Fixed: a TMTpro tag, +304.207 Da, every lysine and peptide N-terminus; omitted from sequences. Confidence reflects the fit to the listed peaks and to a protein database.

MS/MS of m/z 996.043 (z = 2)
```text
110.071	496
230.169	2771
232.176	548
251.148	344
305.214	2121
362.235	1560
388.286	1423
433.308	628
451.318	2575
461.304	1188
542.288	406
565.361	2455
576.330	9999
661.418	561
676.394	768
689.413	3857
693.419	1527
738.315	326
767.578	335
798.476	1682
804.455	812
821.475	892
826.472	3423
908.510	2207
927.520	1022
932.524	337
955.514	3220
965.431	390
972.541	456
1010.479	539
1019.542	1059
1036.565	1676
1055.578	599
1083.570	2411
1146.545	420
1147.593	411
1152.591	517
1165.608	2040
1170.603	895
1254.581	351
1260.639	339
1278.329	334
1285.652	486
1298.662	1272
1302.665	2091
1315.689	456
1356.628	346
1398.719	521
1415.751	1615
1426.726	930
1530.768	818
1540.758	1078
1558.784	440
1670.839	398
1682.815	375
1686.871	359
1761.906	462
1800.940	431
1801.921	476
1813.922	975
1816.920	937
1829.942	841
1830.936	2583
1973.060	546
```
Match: GVDLHEQSQQNK
How sure: 99%
Theoretical neutral mass: 1990.0729 Da | Intensity explained: 77% | Backbone bonds with an ion: 11 of 11 | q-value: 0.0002 | Source protein: Ras-related protein Rab-5B (Rab5b, P61021) | Location: 198-209 | Neutral mass: 1990.071 Da
Marked peaks:
ion	m/z
b3	576.330
b4	689.413
b5	826.472
b6	955.514
y1	451.318
y2	565.361
b7	1083.570
y5	908.510
cleaved tag	305.214
y8	1302.665
y7	1165.608
a5	798.476
y6	1036.565
y9	1415.751
b1	362.235
y3	693.419
b9	1298.662
b2	461.304
b11	1540.758
y6-NH3	1019.542
a6	927.520
b10	1426.726
b8	1170.603
y4	821.475
y10	1530.768
y4-NH3	804.455
y3-NH3	676.394
a2	433.308
a7	1055.578
a4	661.418
y9-NH3	1398.719
b8-H2O	1152.591
imm H	110.071
y8-NH3	1285.652
y7-H2O	1147.593
b7(2+)	542.288
internal-LH	251.148

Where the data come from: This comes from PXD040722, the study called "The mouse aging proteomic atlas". The sample derives from Mus musculus. Recorded for this sample: strain: C57BL/6J; genotype: wild type; mixed in run: ages 6, 15, 24 and 30 months. The proteins underwent trypsin digestion. For these measurements the instrument was Orbitrap Fusion Lumos.